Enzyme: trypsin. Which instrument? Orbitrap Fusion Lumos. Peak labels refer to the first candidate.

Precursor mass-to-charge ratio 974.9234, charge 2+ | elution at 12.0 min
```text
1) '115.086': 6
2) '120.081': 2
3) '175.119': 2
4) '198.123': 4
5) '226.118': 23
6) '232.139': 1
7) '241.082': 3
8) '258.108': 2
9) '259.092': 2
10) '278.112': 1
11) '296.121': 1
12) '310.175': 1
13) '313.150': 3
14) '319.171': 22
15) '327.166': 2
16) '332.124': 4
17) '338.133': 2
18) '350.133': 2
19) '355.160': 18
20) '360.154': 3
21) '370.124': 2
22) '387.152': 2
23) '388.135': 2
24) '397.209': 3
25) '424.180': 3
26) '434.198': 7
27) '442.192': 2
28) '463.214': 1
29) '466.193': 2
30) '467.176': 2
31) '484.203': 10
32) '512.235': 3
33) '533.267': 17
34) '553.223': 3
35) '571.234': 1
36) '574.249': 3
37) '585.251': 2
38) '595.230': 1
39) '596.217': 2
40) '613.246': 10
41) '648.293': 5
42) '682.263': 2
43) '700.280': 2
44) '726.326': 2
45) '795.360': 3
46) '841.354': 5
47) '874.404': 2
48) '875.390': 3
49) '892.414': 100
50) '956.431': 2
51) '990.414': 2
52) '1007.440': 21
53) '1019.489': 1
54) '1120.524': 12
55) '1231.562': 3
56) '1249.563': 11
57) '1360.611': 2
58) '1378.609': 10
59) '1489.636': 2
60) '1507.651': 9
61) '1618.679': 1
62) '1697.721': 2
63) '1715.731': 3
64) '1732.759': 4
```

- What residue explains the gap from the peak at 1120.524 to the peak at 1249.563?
  The observed gap, 129.039, agrees with the residue mass of glutamate (E), 129.043.

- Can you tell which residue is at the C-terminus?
  R (arginine).

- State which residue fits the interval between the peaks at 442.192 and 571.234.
  The step is 129.042; glutamate (E) has residue mass 129.043 and matches it.

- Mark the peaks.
  y(1) = 175.119 | y(2) = 232.139 | y(3) = 319.171 | y(4) = 434.198 | y(5) = 533.267 | y(6) = 648.293 | y(7) = 795.360 | y(8) = 892.414 | y(9) = 1007.440 | y(10) = 1120.524 | y(11) = 1249.563 | y(12) = 1378.609 | y(13) = 1507.651 | y(15) = 1732.759 | b(4) = 442.192 | b(5) = 571.234 | b(6) = 700.280 | y(8)-H2O = 874.404 | y(8)-NH3 = 875.390 | y(9)-NH3 = 990.414 | y(11)-H2O = 1231.562 | y(13)-H2O = 1489.636 | y(14)-NH3 = 1618.679 | y(15)-NH3 = 1715.731 | b(3)-H2O = 296.121 | b(4)-H2O = 424.180 | b(5)-H2O = 553.223 | b(6)-H2O = 682.263 | int. PQ-CO = 198.123 | int. PQ = 226.118 | int. EE-H2O = 241.082 | int. QE = 258.108 | int. EE = 259.092 | int. SPQ = 313.150 | int. PQE = 355.160 | int. DPF = 360.154 | int. EEE-H2O = 370.124 | int. QEE = 387.152 | int. EEE = 388.135 | int. PQEE = 484.203 | int. PFDVD = 574.249 | int. PQEEE = 613.246 | int. PQEEEI = 726.326 | immonium F = 120.081

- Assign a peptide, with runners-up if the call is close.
  1) ESPQEEEIDPFDVDSGR (99%)